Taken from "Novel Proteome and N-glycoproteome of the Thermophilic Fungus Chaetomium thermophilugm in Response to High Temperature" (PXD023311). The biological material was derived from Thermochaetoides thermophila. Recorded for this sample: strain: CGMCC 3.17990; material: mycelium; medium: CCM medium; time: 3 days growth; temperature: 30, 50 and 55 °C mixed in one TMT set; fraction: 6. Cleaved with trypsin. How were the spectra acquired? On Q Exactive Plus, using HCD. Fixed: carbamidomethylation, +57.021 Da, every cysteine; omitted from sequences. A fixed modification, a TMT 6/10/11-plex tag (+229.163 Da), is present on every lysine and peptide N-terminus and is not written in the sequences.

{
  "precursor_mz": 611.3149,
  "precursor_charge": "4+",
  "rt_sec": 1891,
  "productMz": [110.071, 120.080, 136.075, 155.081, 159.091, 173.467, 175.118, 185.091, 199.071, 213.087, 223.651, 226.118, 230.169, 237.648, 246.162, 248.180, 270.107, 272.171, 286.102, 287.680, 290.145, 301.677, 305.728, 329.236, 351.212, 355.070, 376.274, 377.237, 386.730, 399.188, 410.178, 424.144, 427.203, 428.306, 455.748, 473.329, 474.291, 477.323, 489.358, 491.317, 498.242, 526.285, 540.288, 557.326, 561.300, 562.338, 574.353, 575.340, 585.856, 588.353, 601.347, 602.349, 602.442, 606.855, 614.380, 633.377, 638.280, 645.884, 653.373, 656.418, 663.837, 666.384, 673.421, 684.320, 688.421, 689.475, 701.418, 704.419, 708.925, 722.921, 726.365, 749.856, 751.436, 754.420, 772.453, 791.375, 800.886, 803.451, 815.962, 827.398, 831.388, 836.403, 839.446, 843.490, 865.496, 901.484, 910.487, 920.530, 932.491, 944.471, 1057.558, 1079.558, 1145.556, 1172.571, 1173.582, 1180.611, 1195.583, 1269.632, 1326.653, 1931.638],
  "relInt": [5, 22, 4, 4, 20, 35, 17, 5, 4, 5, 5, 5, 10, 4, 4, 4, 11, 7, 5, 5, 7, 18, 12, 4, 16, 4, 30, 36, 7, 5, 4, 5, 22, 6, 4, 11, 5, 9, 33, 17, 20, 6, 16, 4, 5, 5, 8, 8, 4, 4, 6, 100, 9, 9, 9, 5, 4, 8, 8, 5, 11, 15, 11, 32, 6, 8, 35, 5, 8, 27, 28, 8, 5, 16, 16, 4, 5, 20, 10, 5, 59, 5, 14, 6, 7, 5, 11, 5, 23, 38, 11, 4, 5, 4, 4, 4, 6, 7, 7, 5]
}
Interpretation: FPQVAATGDGPDIIFWAHDR (confident, 99%)
Modified residues: only the fixed ones | Elemental formula: C110[13C]4H165N28[15N]O31 | Calculated mass: 2441.2331 Da | Precursor error: -1.1 ppm | Matched intensity: 47% | Backbone bonds with an ion: 18 of 19 | Organism: Escherichia coli | Measured neutral mass: 2441.230 Da | Residues whose order the peaks leave open: G8-D9
Ions assigned:
ion	m/z
H immonium	110.071
F immonium	120.080
GP internal	155.081
W immonium	159.091
y1	175.118
PD-CO internal	185.091
PD internal	213.087
PQ internal	226.118
cleaved tag	230.169
DGP internal	270.107
y2	290.145
b1	377.237
y3-NH3	410.178
y3	427.203
b2	474.291
y4	498.242
a3	574.353
b3	602.349
y11++	663.837
a4	673.421
y5	684.320
b4	701.418
y13++	749.856
b5	772.453
y14-H2O++	791.375
y6	831.388
b6	843.490
y7	944.471
y8	1057.558
y9	1172.571
y9 M+1	1173.582
y10	1269.632
y11	1326.653
Likely interfering peptide: FPTLDEFTLLHDR (3+, m/z 611.66): y4 540.288, b3 575.340, y5 653.373, b4 688.421, y6 754.420, b5 803.451, y7 901.484, b6 932.491, b7 1079.558, y9 1145.556, b8 1180.611